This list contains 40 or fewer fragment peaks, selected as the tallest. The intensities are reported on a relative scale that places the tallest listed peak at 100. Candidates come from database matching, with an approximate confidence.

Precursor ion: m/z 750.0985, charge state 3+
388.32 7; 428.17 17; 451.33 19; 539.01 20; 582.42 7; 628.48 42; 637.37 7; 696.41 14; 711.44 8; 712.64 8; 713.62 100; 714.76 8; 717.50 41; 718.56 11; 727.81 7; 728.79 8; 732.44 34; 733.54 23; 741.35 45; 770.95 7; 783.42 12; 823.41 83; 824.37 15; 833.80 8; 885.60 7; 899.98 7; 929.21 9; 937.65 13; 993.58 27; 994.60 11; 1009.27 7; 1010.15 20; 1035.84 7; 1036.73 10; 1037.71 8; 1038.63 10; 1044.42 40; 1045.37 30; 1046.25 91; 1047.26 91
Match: [+304.2071]-SSASADK[+304.2071]PLSNMK[+304.2071] (confident, 99%)
Formula: C78[13C]21H169N19[15N]6O30S
Monoisotopic mass: 2247.2715 Da
Error: +1.0 ppm
Cleavages seen: 10 of 12
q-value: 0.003
From protein: Poly [ADP-ribose] polymerase 1 (PARP1, P09874)
Taxon: Homo sapiens
Neutral mass: 2247.274 Da
Specificity: one end was not made by the enzyme
Fragment matches:
y1 451.33
y2 582.42
y3 696.41
y4 783.42
y6 993.58
y7++ 713.62
y8++ 770.95
y11++ 885.60
y12++ 929.21
b4 637.37
b6 823.41
b7++ 628.48
b11++ 833.80
b12++ 899.98
b6 M+1 824.37
y6 M+1 994.60

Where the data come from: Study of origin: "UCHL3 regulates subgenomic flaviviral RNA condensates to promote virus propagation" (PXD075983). Sample from Homo sapiens. Sample conditions: strain: HEK293; material: streptavidin pulldown of cell lysate; extract: biotinylated proteins (BASU proximity labelling, streptavidin enrichment); mixed conditions: ZIKV sfRNA-BoxB or control RNA motif, Zika virus or mock infection. The protease used was trypsin. Run on Q Exactive HF, fragmented with CID. Fragments were measured at unit resolution, so match them within 0.5 m/z.